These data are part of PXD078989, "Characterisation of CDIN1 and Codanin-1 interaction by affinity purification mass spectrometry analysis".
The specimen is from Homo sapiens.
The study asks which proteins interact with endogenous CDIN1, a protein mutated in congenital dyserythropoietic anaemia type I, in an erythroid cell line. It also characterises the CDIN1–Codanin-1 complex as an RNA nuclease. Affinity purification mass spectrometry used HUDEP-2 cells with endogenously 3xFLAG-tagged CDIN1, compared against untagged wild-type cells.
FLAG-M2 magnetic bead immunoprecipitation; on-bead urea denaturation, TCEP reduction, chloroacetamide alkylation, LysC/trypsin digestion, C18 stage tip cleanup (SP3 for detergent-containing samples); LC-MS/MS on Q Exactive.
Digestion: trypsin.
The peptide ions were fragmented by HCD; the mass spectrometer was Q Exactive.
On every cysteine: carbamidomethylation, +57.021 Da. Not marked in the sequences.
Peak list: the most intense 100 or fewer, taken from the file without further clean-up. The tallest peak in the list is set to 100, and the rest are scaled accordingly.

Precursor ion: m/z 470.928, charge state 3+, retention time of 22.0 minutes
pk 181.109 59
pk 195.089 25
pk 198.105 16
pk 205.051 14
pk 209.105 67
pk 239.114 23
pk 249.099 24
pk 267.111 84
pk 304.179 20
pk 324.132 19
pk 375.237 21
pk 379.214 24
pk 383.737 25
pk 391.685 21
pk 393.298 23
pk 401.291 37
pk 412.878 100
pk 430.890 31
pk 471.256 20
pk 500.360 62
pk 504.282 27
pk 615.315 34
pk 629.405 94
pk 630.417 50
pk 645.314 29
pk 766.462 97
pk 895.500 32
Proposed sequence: HAIGHEHEVLLR - secure, 99%
Mods: none
Share of listed intensity explained: 69%
Backbone bonds with an ion: 7 of 11
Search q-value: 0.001
Protein: CDAN1-interacting nuclease 1 (CDIN1, Q9Y2V0)
Residues: 159-170
Taxon: Homo sapiens
Residues whose order the peaks leave open: H1-A2, I3-G4, L10-R12
What each peak is: [(181.11, "a2"), (195.09, "int(GH)"), (209.11, "b2"), (239.11, "int(HE-CO)"), (249.10, "int(HE-H2O)"), (267.11, "int(HE)"), (304.18, "b3-H2O"), (324.13, "int(GHE)"), (379.21, "b4"), (383.74, "y6^2+"), (391.69, "b7^2+"), (401.29, "y3"), (500.36, "y4"), (629.41, "y5"), (645.31, "b6"), (766.46, "y6"), (895.50, "y7")]